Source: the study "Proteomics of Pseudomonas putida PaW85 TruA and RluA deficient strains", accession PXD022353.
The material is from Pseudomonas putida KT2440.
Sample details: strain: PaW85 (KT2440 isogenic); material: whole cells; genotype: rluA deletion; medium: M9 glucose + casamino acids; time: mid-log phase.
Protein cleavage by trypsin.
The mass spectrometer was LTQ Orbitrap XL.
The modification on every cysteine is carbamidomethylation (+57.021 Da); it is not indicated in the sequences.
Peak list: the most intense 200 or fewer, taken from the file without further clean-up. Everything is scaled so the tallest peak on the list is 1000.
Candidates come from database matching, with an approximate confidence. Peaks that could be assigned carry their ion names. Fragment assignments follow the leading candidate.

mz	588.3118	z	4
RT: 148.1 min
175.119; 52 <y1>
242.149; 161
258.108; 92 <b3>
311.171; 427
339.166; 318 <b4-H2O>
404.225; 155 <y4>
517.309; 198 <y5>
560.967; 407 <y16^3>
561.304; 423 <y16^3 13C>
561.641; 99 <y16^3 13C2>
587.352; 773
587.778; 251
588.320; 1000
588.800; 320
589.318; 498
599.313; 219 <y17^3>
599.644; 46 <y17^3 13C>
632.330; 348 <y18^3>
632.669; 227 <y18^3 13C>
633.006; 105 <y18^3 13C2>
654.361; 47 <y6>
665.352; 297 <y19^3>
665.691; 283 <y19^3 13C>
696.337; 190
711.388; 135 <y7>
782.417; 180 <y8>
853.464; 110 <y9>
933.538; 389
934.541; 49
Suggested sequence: EGAVVVDIRDPQAFAAGHITGAR
Est. probability: 99%
Modifications: none; Chemical formula: C102H164N32O32; Calculated monoisotopic mass: 2349.2189 Da; Error: -0.4 ppm; Matched intensity: 48%; Bond coverage: 12 of 22; Source protein: Thiosulfate sulfurtransferase GlpE (glpE, Q88QT9); Observed mass: 2349.218 Da; Residues the ladder does not order: E1-A3, I8-F14, T20-A22